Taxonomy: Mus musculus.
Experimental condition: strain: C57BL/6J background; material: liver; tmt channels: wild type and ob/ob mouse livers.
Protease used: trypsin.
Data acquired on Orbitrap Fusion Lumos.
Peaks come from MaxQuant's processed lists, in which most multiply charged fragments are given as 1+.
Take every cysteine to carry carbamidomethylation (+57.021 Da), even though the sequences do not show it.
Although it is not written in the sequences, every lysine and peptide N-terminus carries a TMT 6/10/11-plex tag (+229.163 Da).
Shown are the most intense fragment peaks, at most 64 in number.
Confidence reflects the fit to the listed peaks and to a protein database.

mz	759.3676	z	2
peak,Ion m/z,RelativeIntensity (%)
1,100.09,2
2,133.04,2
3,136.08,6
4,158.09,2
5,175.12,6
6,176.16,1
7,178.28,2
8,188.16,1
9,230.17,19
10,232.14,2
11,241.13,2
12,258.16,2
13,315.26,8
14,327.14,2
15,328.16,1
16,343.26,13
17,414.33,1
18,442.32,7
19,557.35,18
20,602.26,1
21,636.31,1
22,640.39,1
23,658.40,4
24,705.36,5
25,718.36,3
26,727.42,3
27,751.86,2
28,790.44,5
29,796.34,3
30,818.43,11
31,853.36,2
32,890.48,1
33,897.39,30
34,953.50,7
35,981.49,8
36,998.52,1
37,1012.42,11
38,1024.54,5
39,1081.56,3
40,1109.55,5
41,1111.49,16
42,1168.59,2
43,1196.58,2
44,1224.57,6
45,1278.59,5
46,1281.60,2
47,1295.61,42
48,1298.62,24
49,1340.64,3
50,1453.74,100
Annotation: 133.04 imm. C(cam), 136.08 imm. Y, 158.09 y(1)-NH3, 175.12 y(1), 230.17 cleaved tag, 258.16 y(2)-CH4SO, 315.26 a(1), 343.26 b(1), 414.33 a(2), 442.32 b(2), 557.35 b(3), 636.31 y(5)-CH4SO, 640.39 b(4)-H2O, 658.40 b(4), 790.44 a(5), 796.34 y(6)-CH4SO, 818.43 b(5), 897.39 y(7)-CH4SO, 953.50 a(6), 981.49 b(6), 1012.42 y(8)-CH4SO, 1081.56 a(7), 1109.55 b(7), 1111.49 y(9)-CH4SO, 1168.59 a(8), 1196.58 b(8)
Putative peptide: LVDTCYQSM(+15.99)R
Confidence: 99%
Lower-ranked matches: none in contention
Elemental formula: C60[13C]4H105N16[15N]O21S2
Share of listed intensity explained: 47%
Bonds covered: 9 of 9
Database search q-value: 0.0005
Source protein: 1-acyl-sn-glycerol-3-phosphate acyltransferase beta (Agpat2, Q8K3K7)
Taxon: Mus musculus